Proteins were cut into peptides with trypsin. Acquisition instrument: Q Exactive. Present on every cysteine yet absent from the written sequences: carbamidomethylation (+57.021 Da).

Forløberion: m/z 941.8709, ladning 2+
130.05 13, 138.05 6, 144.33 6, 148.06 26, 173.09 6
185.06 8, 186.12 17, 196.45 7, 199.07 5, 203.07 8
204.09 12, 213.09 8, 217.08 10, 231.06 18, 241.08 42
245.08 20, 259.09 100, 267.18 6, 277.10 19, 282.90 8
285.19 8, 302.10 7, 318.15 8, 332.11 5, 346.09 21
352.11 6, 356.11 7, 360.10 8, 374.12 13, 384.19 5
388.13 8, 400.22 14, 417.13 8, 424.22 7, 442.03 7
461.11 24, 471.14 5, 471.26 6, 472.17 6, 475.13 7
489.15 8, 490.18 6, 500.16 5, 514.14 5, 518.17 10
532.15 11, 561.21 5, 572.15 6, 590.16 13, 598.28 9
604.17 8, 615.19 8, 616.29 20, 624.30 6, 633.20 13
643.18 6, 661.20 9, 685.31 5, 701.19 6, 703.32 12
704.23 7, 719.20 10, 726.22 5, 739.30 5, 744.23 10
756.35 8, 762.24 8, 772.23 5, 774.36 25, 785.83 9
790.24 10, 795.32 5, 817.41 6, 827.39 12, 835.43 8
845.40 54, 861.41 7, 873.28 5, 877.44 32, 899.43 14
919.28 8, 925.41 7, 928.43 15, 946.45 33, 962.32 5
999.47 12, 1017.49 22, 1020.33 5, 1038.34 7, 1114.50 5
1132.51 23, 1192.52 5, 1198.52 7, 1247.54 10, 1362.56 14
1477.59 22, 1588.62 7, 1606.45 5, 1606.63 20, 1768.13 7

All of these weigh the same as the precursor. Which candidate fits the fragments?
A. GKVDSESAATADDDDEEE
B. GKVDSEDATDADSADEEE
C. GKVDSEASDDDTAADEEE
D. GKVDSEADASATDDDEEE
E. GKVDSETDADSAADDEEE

A. b and y ions that find a matching peak: 18 for A, 10 for B, 11 for C, 12 for D and 11 for E.

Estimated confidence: 99%
Labelled peaks:
  259.09 y(2)-18
  845.40 b(9)
  946.45 b(10)
  148.06 y(1)
  774.36 b(8)
  461.11 int(DDDD)
  1132.51 b(12)
  1477.59 b(15)
  1017.49 b(11)
  346.09 int(DDD)
  245.08 int(DE)
  616.29 b(6)
  1606.63 b(16)
  277.10 y(2)
  231.06 int(DD)
  186.12 b(2)
  928.43 b(10)-18
  1362.56 b(14)
  400.22 b(4)
  130.05 y(1)-18
  374.12 int(DEE)
  999.47 b(11)-18
  703.32 b(7)
  827.39 b(9)-18
  217.08 int(SE)
  1247.54 b(13)
  598.28 b(6)-18
  756.35 b(8)-18
  489.15 int(DDEE)
  388.13 y(3)-18
  203.07 int(DS)
  360.10 int(DDE)
  417.13 int(ADDD)
  919.28 y(8)-18
  285.19 b(3)
  185.06 int(DS-18)
  1588.62 b(16)-18
  475.13 int(DDDE)
  302.10 int(ADD)
  356.11 int(DEE-18)
  1038.34 y(9)
  817.41 a(9)
  173.09 int(AT)
  267.18 b(3)-18
  1020.33 y(9)-18
  685.31 b(7)-18
  739.30 b(15)^2
  332.11 int(DSE)
  199.07 int(SE-18)
  1114.50 b(12)-18